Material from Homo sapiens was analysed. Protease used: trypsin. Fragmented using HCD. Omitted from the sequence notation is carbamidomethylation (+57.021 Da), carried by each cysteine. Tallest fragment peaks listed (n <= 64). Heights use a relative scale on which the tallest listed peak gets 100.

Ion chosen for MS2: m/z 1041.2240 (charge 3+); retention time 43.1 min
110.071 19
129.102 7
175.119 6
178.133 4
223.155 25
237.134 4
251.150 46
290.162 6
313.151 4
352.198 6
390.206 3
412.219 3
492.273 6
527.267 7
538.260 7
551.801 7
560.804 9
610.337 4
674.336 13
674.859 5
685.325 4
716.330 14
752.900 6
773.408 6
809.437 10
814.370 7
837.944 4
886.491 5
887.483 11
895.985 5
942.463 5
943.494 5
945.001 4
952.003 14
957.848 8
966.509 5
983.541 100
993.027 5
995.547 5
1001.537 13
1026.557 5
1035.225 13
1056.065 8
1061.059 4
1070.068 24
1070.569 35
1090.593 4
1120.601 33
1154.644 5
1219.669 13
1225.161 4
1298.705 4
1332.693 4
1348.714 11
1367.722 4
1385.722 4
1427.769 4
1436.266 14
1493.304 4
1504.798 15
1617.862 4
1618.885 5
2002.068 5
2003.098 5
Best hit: HLTGEFEKKYVATLGVEVHPLVFHTNR
Confidence: near certain
Formula: C144H221N39O39
Theoretical neutral mass: 3120.6509 Da
Bond coverage: 21 of 26
From protein: GTP-binding nuclear protein Ran (RAN, P62826)
Organism: Homo sapiens
Observed mass: 3120.650 Da
Annotated peaks:
* 110.071 = H immonium
* 175.119 = y1
* 223.155 = a2
* 237.134 = internal-VH
* 251.150 = b2
* 352.198 = b3
* 390.206 = y3
* 492.273 = y8^2
* 527.267 = y4
* 538.260 = b5
* 551.801 = y9-H2O^2
* 560.804 = y9^2
* 610.337 = y10^2
* 674.336 = y5
* 674.859 = y11^2
* 685.325 = b6
* 752.900 = b13^2
* 773.408 = y6
* 809.437 = b14^2
* 814.370 = b7
* 837.944 = b15^2
* 886.491 = y7
* 887.483 = b16^2
* 942.463 = b8
* 943.494 = b17-NH3^2
* 952.003 = b17^2
* 957.848 = y25^3
* 966.509 = y8-NH3
* 983.541 = y8
* 993.027 = b18-NH3^2
* 1001.537 = b18^2
* 1026.557 = y18^2
* 1035.225 = precursor-H2O^3
* 1061.059 = b19-H2O^2
* 1070.068 = b19^2
* 1070.569 = b9
* 1090.593 = y19^2
* 1120.601 = y9
* 1154.644 = y20^2
* 1219.669 = y10
* 1332.693 = b11
* 1348.714 = y11
* 1385.722 = y24^2
* 1436.266 = y25^2
* 1504.798 = b13
* 1617.862 = b14
* 2002.068 = b18